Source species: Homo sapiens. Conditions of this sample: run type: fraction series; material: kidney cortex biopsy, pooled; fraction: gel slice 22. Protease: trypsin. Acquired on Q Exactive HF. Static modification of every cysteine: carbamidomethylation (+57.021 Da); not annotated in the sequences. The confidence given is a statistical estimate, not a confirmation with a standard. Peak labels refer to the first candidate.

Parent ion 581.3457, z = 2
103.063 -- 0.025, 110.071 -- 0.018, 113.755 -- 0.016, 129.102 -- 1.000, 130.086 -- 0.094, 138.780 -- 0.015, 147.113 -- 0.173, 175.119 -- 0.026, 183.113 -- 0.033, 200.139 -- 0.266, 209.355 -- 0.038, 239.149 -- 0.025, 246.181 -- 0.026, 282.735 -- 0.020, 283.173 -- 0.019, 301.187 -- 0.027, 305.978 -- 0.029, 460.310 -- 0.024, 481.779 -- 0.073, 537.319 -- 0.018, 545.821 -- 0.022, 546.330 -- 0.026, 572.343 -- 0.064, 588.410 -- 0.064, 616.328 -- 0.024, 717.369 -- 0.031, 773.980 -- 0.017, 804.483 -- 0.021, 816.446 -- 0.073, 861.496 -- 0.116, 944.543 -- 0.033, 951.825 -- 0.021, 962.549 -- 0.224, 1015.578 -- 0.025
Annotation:
ion	m/z
y1 +K	147.113
y2 +V	246.181
y4 +TL	460.310
y5 +K	588.410
y7 +TD	804.483
y8 +G	861.496
y9 +T	962.549
y9(2+)	481.779
y10(2+) +K	545.821
b2 +AK	200.139
b3 +T	301.187
b10	1015.578
y1-18	129.102
y1-17	130.086
y9-18	944.543
y10-17(2+)	537.319
b2-17	183.113
b3-18	283.173
precursor-18(2+)	572.343
Proposed sequence: AKTGTDKTLVK (confidence 99%)
Mods: none; From protein: Coactosin-like protein (COTL1, Q14019); Residues whose order the peaks leave open: T5-D6, T8-L9